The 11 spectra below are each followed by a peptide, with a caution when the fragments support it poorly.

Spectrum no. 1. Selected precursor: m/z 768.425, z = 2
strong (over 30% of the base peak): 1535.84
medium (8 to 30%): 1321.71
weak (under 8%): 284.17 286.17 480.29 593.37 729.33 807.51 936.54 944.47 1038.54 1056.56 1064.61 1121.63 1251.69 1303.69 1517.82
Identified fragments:
ion	m/z
y2	284.17
y4	480.29
y5	593.37
y6	807.51
y7	936.54
y8	1064.61
y9	1121.63
y11	1321.71
b3	286.17
b7	729.33
b9	1056.56
y11-H2O	1303.69
b9-H2O	1038.54
precursor	1535.84
Sequence: TIAEGQEK[hydroxyisobutyryl]IPVHK
Assignment confidence: very likely, 90%
PTMs: hydroxyisobutyrylation on K8
Calculated mass: 1534.8355 Da
Cleavage: one end was not made by the enzyme
Order not shown by the fragments: T1-I2, P10-V11, H12-K13

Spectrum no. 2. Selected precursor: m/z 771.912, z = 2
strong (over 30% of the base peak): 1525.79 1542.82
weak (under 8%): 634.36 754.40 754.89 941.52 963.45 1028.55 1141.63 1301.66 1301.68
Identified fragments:
ion	m/z
y4	634.36
y7	941.52
y8	1028.55
y9	1141.63
y10	1301.66
precursor	1542.82
Sequence: QIC[Carbamidomethyl]LSGLHSWK[hydroxyisobutyryl]K
Assignment confidence: long shot, 35%

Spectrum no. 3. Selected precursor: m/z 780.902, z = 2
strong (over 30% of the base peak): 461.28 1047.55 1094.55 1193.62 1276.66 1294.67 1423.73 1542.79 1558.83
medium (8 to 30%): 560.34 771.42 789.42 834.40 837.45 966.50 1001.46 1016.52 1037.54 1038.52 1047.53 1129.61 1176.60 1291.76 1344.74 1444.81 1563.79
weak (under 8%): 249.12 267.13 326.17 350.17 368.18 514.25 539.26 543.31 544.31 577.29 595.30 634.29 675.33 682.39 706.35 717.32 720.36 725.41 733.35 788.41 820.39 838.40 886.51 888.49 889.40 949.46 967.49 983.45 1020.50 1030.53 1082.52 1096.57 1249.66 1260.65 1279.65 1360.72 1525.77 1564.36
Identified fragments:
ion	m/z
y2	267.13
y3	368.18
y6	595.30
y8	838.40
y9	1001.46
b3	461.28
b4	560.34
b6	837.45
b7	966.50
b8	1037.54
b9	1094.55
b10	1193.62
b11	1294.67
y2-H2O	249.12
y3-H2O	350.17
y6-H2O	577.29
y7-H2O	706.35
y8-H2O	820.39
y9-H2O	983.45
y10-H2O	1082.52
b4-NH3	543.31
b7-NH3	949.46
b8-NH3	1020.50
b9-NH3++	539.26
b10-NH3	1176.60
b11-H2O	1276.66
b12-H2O	1423.73
Sequence: VFK[hydroxyisobutyryl]VYNEAGVTFT
Assignment confidence: very likely, 85%
PTMs: hydroxyisobutyrylation on K3
Calculated mass: 1559.7872 Da
Order not shown by the fragments: V1-K3, F12-T13

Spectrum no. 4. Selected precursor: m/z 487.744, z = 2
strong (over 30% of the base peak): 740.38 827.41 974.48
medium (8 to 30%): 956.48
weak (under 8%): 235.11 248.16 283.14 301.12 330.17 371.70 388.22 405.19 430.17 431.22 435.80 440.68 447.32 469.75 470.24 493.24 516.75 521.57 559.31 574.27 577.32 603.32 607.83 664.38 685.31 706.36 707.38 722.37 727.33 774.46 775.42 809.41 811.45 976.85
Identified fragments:
ion	m/z
y2	248.16
y4	577.32
y5	740.38
y6	827.41
b2	235.11
b5	727.33
y4-H2O	559.31
y5-H2O	722.37
y6-H2O	809.41
precursor	974.48
Sequence: FSYK[hydroxyisobutyryl]DTK
Assignment confidence: very likely, 90%
PTMs: hydroxyisobutyrylation on K4
Calculated mass: 973.4757 Da
Order not shown by the fragments: K4-D5, T6-K7

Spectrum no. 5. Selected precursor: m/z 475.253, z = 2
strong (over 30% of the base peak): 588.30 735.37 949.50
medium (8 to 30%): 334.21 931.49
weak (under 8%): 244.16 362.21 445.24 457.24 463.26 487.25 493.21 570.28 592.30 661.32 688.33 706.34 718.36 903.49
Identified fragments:
ion	m/z
y2	244.16
y4	487.25
y5	588.30
y6	735.37
b2	362.21
b3	463.26
b4	592.30
b5	706.34
y5-H2O	570.28
b3-H2O	445.24
b5-H2O	688.33
a2	334.21
precursor	949.50
Sequence: K[hydroxyisobutyryl]FTENPK
Assignment confidence: very likely, 90%
PTMs: hydroxyisobutyrylation on K1
Calculated mass: 948.4916 Da
Order not shown by the fragments: P6-K7

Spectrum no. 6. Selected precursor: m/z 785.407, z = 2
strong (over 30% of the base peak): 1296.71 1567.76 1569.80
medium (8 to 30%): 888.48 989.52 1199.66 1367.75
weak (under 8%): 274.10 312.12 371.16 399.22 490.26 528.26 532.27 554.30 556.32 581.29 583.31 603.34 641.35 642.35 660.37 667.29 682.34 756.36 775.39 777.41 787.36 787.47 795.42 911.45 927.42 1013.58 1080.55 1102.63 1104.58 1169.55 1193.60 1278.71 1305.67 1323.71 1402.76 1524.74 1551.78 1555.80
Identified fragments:
ion	m/z
y3	490.26
y4	603.34
y5	660.37
y6	775.39
y7	888.48
y8	989.52
y10	1199.66
y11	1296.71
y12	1367.75
b3	274.10
b4	371.16
b6	581.29
b7	682.34
b8	795.42
b11	1080.55
y5-H2O	642.35
y11-H2O	1278.71
b8-H2O	777.41
internal LDGI	399.22
Sequence: SDAPPLTLDGIK[Lactyl]DR
Assignment confidence: very likely, 90%
PTMs: lactylation on K12
Calculated mass: 1568.8046 Da
Cleavage: one end was not made by the enzyme
Order not shown by the fragments: S1-D2, P5-L6, K12-R14

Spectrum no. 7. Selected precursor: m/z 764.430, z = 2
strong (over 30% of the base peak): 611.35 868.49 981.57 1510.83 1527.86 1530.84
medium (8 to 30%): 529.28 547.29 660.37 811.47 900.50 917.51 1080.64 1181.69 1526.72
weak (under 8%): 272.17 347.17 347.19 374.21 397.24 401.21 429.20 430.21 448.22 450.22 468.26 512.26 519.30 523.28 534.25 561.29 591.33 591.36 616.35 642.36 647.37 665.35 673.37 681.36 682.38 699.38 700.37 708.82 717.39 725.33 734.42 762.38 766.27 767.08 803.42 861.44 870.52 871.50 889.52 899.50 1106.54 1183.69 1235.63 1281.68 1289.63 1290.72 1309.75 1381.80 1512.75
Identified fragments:
ion	m/z
y2	272.17
y3	401.21
y5	611.35
y6	811.47
y7	868.49
y8	981.57
y9	1080.64
y10	1181.69
y10++	591.36
y11	1309.75
b3	347.17
b4	448.22
b5	547.29
b6	660.37
b7	717.39
b8	917.51
y6-H2O++	397.24
y12-NH3++	682.38
b4-H2O	430.21
b5-H2O	529.28
b6-H2O	642.36
b7-H2O	699.38
b7-NH3	700.37
b8-H2O	899.50
a5	519.30
a8	889.52
precursor	1527.86
Sequence: FAQTVIGK[Lactyl]PIEPR
Assignment confidence: likely, 75%

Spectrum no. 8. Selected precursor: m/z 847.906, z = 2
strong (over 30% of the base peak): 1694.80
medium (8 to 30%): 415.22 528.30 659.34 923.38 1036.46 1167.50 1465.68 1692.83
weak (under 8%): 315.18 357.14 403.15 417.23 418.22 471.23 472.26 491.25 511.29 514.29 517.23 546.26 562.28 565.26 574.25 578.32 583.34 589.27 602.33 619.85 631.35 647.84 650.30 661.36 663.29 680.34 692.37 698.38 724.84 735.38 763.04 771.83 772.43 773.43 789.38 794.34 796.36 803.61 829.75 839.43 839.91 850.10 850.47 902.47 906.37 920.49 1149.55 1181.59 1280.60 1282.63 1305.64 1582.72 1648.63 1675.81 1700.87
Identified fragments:
ion	m/z
y4	491.25
y6	663.29
y7	794.34
y8	923.38
y9	1036.46
y10	1167.50
y11	1280.60
b3	415.22
b4	528.30
b5	659.34
b6	772.43
y8-NH3	906.37
y12-H2O++	724.84
b9-H2O++	565.26
a5	631.35
precursor	1694.80
internal DGTE	403.15
internal DK[Carboxymethyl]LM	546.26
Sequence: IDK[Carboxymethyl]LMIEMDGTENK
Assignment confidence: likely, 70%

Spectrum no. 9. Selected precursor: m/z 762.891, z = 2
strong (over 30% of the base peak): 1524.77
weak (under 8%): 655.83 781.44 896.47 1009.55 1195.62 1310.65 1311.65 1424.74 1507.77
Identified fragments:
ion	m/z
y5	781.44
y6	896.47
y7	1009.55
y9	1195.62
y10	1310.65
y10++	655.83
precursor	1524.77
Sequence: TLDGELDEK[hydroxyisobutyryl]YKK
Assignment confidence: long shot, 20%
Runners-up: TLDGELDEKYK[hydroxyisobutyryl]K - long shot, 20%
Too few site-determining ions to place the modification firmly.

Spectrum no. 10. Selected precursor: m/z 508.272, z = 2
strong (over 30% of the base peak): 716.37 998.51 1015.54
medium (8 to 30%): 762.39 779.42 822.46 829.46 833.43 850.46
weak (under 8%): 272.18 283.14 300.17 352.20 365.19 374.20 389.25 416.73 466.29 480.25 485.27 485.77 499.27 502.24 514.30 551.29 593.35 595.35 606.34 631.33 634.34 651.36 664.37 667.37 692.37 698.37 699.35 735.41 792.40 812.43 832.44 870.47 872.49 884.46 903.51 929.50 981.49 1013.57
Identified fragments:
ion	m/z
y3	365.19
y4	502.24
y5	716.37
y6	829.46
b2	300.17
b3	514.30
b4	651.36
b5	779.42
b6	850.46
y5-NH3	699.35
y6-NH3	812.43
b4-NH3	634.34
b5-NH3	762.39
b6-H2O	832.44
b6-NH3	833.43
b6-H2O++	416.73
a2	272.18
a6	822.46
precursor-H2O++	499.27
precursor	1015.54
internal K[hydroxyisobutyryl]H	352.20
internal K[hydroxyisobutyryl]HQ	480.25
internal K[hydroxyisobutyryl]HQA	551.29
Sequence: WLK[hydroxyisobutyryl]HQAF
Assignment confidence: very likely, 90%
PTMs: hydroxyisobutyrylation on K3
Calculated mass: 1014.5287 Da
Cleavage: one end was not made by the enzyme
Order not shown by the fragments: none

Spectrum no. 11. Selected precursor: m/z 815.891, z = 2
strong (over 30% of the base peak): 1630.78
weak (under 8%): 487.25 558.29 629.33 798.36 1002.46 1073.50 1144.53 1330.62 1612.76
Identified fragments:
ion	m/z
y7	798.36
y9	1002.46
y10	1073.50
y11	1144.53
b4	487.25
b5	558.29
b6	629.33
precursor	1630.78
Sequence: K[Lactyl]TGQAAGFSYTDANK
Assignment confidence: toss-up, 40%

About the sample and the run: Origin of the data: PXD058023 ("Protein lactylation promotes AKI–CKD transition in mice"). The sample material stems from Mus musculus. The peptides come from proteins digested with trypsin. Measured on timsTOF Pro. Where isotope peaks gave a fragment's charge, it was converted to its singly charged m/z.